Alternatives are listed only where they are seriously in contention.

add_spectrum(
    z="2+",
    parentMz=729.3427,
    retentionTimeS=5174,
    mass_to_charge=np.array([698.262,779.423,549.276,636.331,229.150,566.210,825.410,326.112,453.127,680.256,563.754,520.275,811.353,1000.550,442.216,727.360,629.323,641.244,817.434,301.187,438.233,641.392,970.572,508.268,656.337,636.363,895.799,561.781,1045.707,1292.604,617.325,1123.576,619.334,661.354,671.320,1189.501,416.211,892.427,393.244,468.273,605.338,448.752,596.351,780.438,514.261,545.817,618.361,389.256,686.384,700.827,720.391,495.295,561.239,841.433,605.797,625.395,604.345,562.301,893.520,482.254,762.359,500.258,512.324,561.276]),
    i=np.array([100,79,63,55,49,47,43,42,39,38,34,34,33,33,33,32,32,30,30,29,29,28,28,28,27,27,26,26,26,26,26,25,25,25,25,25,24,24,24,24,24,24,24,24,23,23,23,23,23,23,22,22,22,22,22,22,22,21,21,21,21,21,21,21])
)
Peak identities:
326.112: y2
629.323: b6-H2O
641.244: y5
680.256: y6-H2O
698.262: y6
811.353: y7
817.434: b8
1292.604: b12
Proposed peptides: {"VGLFTEIGPMSC(cam)F": 0.80}
Neutral mass: 1456.671 Da

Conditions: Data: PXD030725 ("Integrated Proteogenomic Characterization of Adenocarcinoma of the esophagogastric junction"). Biological source: Homo sapiens. The sample: material: esophagogastric junction tissue. Digestion: trypsin. Instrument | autoflex.